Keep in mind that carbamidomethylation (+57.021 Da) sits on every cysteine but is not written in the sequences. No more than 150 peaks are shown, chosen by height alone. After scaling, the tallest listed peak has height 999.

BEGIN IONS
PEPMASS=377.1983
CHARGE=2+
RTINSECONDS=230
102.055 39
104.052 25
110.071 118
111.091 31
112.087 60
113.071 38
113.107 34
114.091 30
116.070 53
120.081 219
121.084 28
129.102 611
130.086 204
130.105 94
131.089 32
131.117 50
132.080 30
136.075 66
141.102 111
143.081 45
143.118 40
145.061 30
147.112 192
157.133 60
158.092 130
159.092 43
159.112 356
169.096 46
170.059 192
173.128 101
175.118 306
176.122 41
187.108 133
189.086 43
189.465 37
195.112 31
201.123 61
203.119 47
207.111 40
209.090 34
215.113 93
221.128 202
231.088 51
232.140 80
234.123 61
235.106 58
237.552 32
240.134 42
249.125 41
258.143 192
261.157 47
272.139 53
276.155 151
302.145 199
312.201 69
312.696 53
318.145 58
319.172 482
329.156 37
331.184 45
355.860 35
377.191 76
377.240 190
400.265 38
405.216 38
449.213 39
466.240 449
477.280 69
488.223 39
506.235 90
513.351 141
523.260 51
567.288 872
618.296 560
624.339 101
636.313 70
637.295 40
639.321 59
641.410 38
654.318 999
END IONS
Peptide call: VSTFSGR [confident]
Modified residues: none; Formula: C32H52N10O11; Calculated mass: 752.3817 Da; Precursor error: +0.5 ppm; Matched intensity: 51%; Bond coverage: 6 of 6; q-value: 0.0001; Observed mass: 752.382 Da; Order not fixed by the main ion series: none
Fragment annotation:
| m/z | ion |
|---|---|
| 112.087 | Imm-R-NH3 |
| 120.081 | Imm-F |
| 121.084 | Imm-F 13C |
| 145.061 | int. SG |
| 158.092 | y1-NH3 |
| 159.112 | a2 |
| 169.096 | b2-H2O |
| 175.118 | y1 |
| 176.122 | y1 13C |
| 187.108 | b2 |
| 189.086 | int. ST |
| 207.111 | int. FS-CO |
| 215.113 | y2-NH3 |
| 221.128 | int. TF-CO |
| 232.140 | y2 |
| 235.106 | int. FS |
| 249.125 | int. TF |
| 302.145 | y3-NH3 |
| 319.172 | y3 |
| 449.213 | y4-NH3 |
| 466.240 | y4 |
| 567.288 | y5 |
| 636.313 | y6-H2O |
| 637.295 | y6-NH3 |
| 654.318 | y6 |

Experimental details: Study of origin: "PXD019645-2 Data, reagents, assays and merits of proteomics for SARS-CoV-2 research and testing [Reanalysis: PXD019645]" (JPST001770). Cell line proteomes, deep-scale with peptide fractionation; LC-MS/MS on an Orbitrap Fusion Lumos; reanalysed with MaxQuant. The protease used was trypsin. Spectra were acquired on Orbitrap Fusion Lumos.